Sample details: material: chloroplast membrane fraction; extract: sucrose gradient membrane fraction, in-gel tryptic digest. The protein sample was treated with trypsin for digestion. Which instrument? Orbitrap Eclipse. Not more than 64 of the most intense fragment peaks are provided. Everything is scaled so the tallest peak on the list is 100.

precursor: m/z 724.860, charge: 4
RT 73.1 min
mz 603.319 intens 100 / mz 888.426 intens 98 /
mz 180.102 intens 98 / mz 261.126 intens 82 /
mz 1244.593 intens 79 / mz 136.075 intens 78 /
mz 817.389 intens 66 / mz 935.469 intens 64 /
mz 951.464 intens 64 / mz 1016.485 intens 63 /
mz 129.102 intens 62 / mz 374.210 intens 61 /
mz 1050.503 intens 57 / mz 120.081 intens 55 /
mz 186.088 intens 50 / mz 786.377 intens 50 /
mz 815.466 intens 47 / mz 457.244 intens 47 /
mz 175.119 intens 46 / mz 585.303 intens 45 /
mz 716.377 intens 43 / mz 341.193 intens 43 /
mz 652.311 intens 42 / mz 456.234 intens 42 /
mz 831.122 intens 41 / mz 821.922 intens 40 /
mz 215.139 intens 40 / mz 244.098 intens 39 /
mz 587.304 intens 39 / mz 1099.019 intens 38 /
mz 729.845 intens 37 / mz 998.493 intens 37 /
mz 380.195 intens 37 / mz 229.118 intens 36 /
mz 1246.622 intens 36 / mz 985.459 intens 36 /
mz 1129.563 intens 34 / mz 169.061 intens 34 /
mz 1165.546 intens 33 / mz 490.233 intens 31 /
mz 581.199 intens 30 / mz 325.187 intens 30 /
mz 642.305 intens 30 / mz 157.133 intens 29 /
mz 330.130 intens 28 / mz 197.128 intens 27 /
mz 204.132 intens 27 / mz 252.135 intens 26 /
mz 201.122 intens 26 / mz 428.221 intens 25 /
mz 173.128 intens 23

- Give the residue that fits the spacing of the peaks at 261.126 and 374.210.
  A gap of 113.084 fits leucine or isoleucine (L/I), residue mass 113.084.

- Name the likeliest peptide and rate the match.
  IM(ox)ITQPPGGASGQAIDVDIQATEVM(ox)HGK
Confidence in the match: 99%

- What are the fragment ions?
  129.102 (y1-H2O), 186.088 (internal GQ), 197.128 (b2-CH4SO), 201.122 (internal ID-CO), 204.132 (y2), 215.139 (internal IT), 229.118 (internal ID), 252.135 (internal PPG), 261.126 (b2), 330.130 (internal DVD), 341.193 (y3), 374.210 (b3), 380.195 (internal QPPG), 457.244 (b4-H2O), 490.233 (internal M(ox)ITQ), 585.303 (b5-H2O), 587.304 (y5), 603.319 (b5), 729.845 (y13(2+)), 786.377 (y14(2+)), 817.389 (y7), 821.922 (y15(2+)), 888.426 (y8), 1016.485 (y9), 1050.503 (y21(2+)), 1099.019 (y22(2+)), 1129.563 (y10), 1244.593 (y11)

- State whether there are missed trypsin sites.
  It has none.

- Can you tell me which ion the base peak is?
  Peak at m/z 603.319, assigned b5: the first 5 residues (IMITQ), charge 1+.

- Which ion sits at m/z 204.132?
  m/z 204.132, ion y2, the last 2 residues (GK), charge 1+.